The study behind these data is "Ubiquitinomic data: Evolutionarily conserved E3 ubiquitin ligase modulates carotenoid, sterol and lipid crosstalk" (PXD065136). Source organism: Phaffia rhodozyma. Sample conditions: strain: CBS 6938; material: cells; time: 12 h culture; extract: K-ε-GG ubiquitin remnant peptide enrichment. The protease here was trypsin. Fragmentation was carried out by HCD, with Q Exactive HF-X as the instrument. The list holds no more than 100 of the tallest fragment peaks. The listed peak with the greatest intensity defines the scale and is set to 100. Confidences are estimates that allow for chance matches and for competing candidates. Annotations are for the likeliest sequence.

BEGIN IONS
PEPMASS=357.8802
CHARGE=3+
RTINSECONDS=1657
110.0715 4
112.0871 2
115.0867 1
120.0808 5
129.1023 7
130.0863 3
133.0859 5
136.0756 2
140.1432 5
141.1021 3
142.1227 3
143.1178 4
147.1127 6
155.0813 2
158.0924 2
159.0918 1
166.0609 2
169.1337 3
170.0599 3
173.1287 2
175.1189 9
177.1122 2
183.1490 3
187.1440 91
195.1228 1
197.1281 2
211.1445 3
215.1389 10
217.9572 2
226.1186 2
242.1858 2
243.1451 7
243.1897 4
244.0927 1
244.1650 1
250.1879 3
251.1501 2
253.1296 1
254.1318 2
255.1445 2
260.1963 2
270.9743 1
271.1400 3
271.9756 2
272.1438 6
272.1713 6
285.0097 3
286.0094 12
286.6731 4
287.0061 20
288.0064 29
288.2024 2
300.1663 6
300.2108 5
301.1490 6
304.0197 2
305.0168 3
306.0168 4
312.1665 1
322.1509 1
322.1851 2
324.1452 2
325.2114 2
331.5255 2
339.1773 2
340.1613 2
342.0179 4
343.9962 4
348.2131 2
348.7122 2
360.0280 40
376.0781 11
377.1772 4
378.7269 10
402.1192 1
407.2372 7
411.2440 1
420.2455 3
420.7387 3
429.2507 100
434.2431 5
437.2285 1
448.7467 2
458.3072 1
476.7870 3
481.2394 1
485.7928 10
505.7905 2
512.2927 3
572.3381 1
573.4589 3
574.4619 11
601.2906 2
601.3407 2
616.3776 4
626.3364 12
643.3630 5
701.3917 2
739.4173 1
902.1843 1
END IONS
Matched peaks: 175.1189 y1+ +R | 272.1713 y2+ +P | 643.3630 y5+ +NTR | 322.1851 y5++ | 378.7269 y6++ +L | 429.2507 y7++ +T | 485.7928 y8++ +I | 215.1389 b2+ +TI | 158.0924 y1-NH3+ | 255.1445 y2-NH3+ | 411.2440 y3-NH3+ | 512.2927 y4-NH3+ | 626.3364 y5-NH3+ | 739.4173 y6-NH3+ | 420.2455 y7-H2O++ | 420.7387 y7-NH3++ | 476.7870 y8-H2O++ | 197.1281 b2-H2O+ | 187.1440 a2+ | 112.0871 immonium R-NH3
Interpretation: TITLNTRPR
ID confidence: very strong, 99%
Mods: none
Formula: C45H82N16O14
Precursor error: -0.8 ppm
Backbone bonds with an ion: 6 of 8
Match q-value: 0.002
Species: Phaffia rhodozyma
Order not shown by the fragments: N5-R7